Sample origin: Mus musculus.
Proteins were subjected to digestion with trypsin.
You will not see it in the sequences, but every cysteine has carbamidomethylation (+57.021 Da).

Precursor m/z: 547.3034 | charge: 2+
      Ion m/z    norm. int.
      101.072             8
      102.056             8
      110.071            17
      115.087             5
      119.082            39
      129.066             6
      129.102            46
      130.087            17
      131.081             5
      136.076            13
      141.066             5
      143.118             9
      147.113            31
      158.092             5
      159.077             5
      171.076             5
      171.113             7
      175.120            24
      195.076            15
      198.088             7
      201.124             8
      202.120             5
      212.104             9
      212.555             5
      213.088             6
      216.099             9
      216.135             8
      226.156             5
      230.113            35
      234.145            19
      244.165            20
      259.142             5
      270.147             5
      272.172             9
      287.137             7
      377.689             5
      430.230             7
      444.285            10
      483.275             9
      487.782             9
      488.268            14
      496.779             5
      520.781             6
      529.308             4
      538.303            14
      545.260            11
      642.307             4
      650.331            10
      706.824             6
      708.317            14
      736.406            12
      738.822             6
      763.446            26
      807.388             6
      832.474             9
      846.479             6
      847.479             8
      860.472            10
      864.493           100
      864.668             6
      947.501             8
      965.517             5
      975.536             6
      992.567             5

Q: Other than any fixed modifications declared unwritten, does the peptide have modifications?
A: No reportable modification.

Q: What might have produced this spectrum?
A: {"TQTYRPLSK": "confident"}

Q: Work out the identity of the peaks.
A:
101.072 immonium Q
129.102 y1-H2O
130.087 y1-NH3
136.076 immonium Y
147.113 y1
201.124 int(LS)
202.120 a2
212.104 b2-H2O
213.088 b2-NH3
216.135 y2-H2O
230.113 b2
234.145 y2
444.285 y4
487.782 y8-H2O++
488.268 y8-NH3++
496.779 y8++
538.303 parent-H2O++
650.331 b5
763.446 y6
832.474 a7
846.479 y7-H2O
847.479 y7-NH3
860.472 b7
864.493 y7
947.501 b8
975.536 y8-NH3
992.567 y8